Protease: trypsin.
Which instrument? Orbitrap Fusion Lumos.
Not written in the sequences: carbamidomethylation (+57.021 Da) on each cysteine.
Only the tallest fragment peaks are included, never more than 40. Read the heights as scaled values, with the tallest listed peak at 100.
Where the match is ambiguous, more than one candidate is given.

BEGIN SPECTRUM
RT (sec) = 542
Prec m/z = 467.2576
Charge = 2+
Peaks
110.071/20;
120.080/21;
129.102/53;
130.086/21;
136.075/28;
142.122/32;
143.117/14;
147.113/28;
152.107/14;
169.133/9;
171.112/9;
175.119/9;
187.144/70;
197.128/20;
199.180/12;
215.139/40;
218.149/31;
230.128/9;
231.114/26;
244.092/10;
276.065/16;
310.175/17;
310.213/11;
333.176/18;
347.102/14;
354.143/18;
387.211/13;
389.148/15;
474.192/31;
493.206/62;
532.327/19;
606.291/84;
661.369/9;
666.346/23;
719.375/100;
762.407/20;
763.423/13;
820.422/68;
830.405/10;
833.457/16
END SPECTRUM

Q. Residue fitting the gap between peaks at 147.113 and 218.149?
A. The gap is 71.036, which matches alanine (A), residue mass 71.037.

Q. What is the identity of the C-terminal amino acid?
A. Lysine, i.e. K.

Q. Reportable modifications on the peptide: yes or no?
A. The answer is no.

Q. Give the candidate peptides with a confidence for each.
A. LTLLCDAK
Assignment confidence: 99%
Could also be: -

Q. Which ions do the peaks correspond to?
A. 147.113: y1, 218.149: y2, 333.176: y3, 493.206: y4, 606.291: y5, 719.375: y6, 820.422: y7, 215.139: b2, 129.102: y1-H2O, 130.086: y1-NH3, 197.128: b2-H2O, 310.213: b3-H2O, 187.144: a2, 276.065: internal-CD, 347.102: internal-CDA, 389.148: internal-LCD

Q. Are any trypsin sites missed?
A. Zero.

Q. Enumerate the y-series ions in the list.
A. y1, y2, y3, y4, y5, y6 and y7.

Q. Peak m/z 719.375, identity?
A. The peak at m/z 719.375 comes from y6, that is, the last 6 residues (LLCDAK), charge 1+.

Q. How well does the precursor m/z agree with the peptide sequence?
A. The calculated value is m/z 467.2573, and the resulting error is +0.6 ppm.